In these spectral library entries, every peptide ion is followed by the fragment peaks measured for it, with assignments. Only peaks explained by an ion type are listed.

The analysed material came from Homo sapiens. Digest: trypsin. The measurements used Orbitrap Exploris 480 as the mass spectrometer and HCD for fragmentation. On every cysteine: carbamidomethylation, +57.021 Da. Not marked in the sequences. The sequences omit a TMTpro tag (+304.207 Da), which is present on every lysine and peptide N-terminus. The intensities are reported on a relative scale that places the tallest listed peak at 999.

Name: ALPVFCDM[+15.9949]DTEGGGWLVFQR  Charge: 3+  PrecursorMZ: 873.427
120.080,595 <imm F>; 158.092,28 <y1-NH3>; 159.091,132 <imm W>; 169.133,37 <int PV-CO>;
175.119,264 <y1>; 197.128,42 <int PV>; 199.071,44 <int DT-H2O>; 217.081,27 <int DT>;
244.107,28 <int GW>; 263.069,88 <int DM[+15.9949]>; 272.175,18 <int WL-CO>; 276.064,89 <int CD>;
276.133,37 <int FQ>; 286.150,64 <y2-NH3>; 300.170,19 <int WL>; 301.129,21 <int GGW>;
303.177,149 <y2>; 305.214,97 <cleaved tag>; 308.106,46 <int FC>; 348.256,59 <a1>;
376.251,409 <b1>; 378.096,39 <int DM[+15.9949]D>; 423.100,60 <int CDM[+15.9949]>; 423.132,83 <int FCD>;
433.218,51 <y3-NH3>; 450.245,439 <y3>; 461.340,72 <a2>; 489.335,999 <b2>;
532.287,18 <y4-NH3>; 538.126,53 <int CDM[+15.9949]D>; 549.313,225 <y4>; 570.168,26 <int FCDM[+15.9949]>;
586.387,91 <b3>; 619.254,39 <int PVFCD>; 657.461,171 <a4>; 662.397,175 <y5>;
685.456,794 <b4>; 804.529,83 <a5>; 832.523,362 <b5>; 848.476,82 <y6>;
905.497,112 <y7>; 962.519,173 <y8>; 992.555,98 <b6>; 1019.540,582 <y9>;
1107.581,115 <b7>; 1130.570,48 <y10-H2O>; 1148.582,245 <y10>; 1249.630,167 <y11>;
1254.611,23 <b8>; 1346.648,28 <y12-H2O>; 1364.656,98 <y12>; 1369.641,19 <b9>;
1447.698,31 <y13-CH4SO>; 1562.716,38 <y14-CH4SO>
Confidence in the match: secure

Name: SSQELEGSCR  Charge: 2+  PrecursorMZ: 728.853
112.087,79 <imm R-NH3>; 158.092,171 <y1-NH3>; 175.119,394 <y1>; 305.214,103 <cleaved tag>;
318.123,225 <y2-NH3>; 335.149,124 <y2>; 345.139,53 <int SQE>; 364.251,46 <a1>;
392.245,213 <b1>; 405.154,94 <y3-NH3>; 422.181,63 <y3>; 461.267,36 <b2-H2O>;
462.175,120 <y4-NH3>; 479.202,999 <y4>; 479.277,84 <b2>; 579.341,63 <a3>;
591.217,77 <y5-NH3>; 607.336,142 <b3>; 608.246,156 <y5>; 703.318,38 <y6-H2O>;
704.302,41 <y6-NH3>; 708.383,85 <a4>; 719.849,255 <precursor-H2O^2>; 721.329,498 <y6>;
736.378,697 <b4>; 821.470,70 <a5>; 832.362,36 <y7-H2O>; 849.462,309 <b5>;
850.370,113 <y7>; 950.509,49 <a6>; 961.401,42 <y8-NH3>; 978.428,115 <y8>;
978.506,388 <b6>; 1035.527,88 <b7>; 1065.462,295 <y9>; 1104.546,59 <b8-H2O>;
1122.557,72 <b8>
Confidence in the match: secure

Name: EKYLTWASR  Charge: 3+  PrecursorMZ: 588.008
112.087,149 <imm R-NH3>; 136.076,151 <imm Y>; 158.092,214 <y1-NH3>; 159.091,525 <imm W>;
175.119,999 <y1>; 245.124,218 <y2-NH3>; 262.150,127 <y2>; 305.214,277 <cleaved tag>;
316.160,60 <y3-NH3>; 333.188,173 <y3>; 406.261,88 <a1>; 433.782,117 <b2^2>;
434.256,242 <b1>; 515.314,288 <b3^2>; 519.266,224 <y4>; 571.855,348 <b4^2>;
582.005,160 <precursor-H2O^3>; 613.375,167 <b5-H2O^2>; 620.312,290 <y5>; 622.379,556 <b5^2>;
664.886,247 <y8^2>; 706.418,155 <b6-H2O^2>; 715.421,124 <b6^2>; 733.398,245 <y6>;
896.460,301 <y7>
Confidence in the match: secure